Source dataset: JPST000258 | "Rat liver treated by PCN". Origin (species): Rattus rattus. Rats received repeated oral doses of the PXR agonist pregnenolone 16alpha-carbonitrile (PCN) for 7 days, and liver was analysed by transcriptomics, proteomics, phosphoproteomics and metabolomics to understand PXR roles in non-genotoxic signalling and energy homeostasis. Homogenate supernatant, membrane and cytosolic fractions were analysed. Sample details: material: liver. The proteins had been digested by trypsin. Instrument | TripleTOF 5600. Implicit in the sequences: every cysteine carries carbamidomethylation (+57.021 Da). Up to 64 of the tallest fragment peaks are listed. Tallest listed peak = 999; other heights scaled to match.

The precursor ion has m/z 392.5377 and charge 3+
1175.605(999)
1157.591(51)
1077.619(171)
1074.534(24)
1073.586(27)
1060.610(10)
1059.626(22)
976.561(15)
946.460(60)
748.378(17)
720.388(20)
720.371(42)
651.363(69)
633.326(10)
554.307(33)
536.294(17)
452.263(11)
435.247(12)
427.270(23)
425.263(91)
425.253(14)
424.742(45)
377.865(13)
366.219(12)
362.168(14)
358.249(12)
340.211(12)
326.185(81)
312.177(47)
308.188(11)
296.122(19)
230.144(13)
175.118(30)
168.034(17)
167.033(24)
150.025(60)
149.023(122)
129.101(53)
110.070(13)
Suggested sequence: TKKS(+79.97)PEIHR (0.99)
Modified residues: phosphorylation on S4
Elemental formula: C47H83N16O17P
Precursor mass error: +4.5 ppm
Share of listed intensity explained: 69%
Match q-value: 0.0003
Observed mass: 1174.591 Da
Residues whose order the peaks leave open: none
Identified fragments:
1175.605(999) = prec
1157.591(51) = unknown
1077.619(171) = unknown
1074.534(24) = y8
1073.586(27) = unknown
1060.610(10) = unknown
1059.626(22) = unknown
976.561(15) = y8-H3PO4
946.460(60) = y7
748.378(17) = unknown
720.388(20) = unknown
720.371(42) = y6-H3PO4
651.363(69) = y5
633.326(10) = unknown
554.307(33) = y4
536.294(17) = y4-H2O
452.263(11) = b8-H3PO4++
435.247(12) = unknown
427.270(23) = b4-H3PO4
425.263(91) = y3
425.253(14) = unknown
424.742(45) = y7-H3PO4++
377.865(13) = unknown
366.219(12) = unknown
362.168(14) = unknown
358.249(12) = b3
340.211(12) = unknown
326.185(81) = y5++
312.177(47) = y2
308.188(11) = unknown
296.122(19) = unknown
230.144(13) = unknown
175.118(30) = y1
168.034(17) = unknown
167.033(24) = unknown
150.025(60) = unknown
149.023(122) = unknown
129.101(53) = unknown
110.070(13) = H immonium